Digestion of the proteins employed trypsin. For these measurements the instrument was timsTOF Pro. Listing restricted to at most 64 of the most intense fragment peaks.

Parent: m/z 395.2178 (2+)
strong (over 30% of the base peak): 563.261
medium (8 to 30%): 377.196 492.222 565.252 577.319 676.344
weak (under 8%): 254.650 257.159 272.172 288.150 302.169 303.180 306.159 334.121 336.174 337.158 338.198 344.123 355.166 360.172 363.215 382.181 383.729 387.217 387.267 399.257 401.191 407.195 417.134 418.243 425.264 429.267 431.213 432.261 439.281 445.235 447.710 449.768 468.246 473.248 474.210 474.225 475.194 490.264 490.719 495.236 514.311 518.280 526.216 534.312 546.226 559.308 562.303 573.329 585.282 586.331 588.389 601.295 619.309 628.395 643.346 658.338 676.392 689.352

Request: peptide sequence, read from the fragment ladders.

For the precursor at m/z 395.2178 in charge state 2+, the neutral mass is 788.421 Da.

y series | from C-terminus | start H2O + H+ (19.018):
y2 306.159: +287.141 = tentatively M + R, or T + W, order unknown
y3 377.196: +71.037 = A
y4 492.222: +115.026 = D
y5 563.261: +71.039 = A
y6 676.344: +113.083 = L/I
Mass difference, last y ion to MH+: 113.08 = L/I

Putting the steps together: LLADA<287.141>. This is not a full sequence. Each L may be isoleucine.

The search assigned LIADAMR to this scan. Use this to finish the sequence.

MR weighs 287.142, for the gap of 287.141.
Total: 788.421 Da calculated, 788.421 Da from the precursor.

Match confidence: almost certain
Matched peaks: y2-H2O = 288.150, y2 = 306.159, y3-NH3 = 360.172, y3 = 377.196, y4-H2O = 474.210, y4-NH3 = 475.194, y4 = 492.222, y5 = 563.261, y6-H2O = 658.338, y6 = 676.344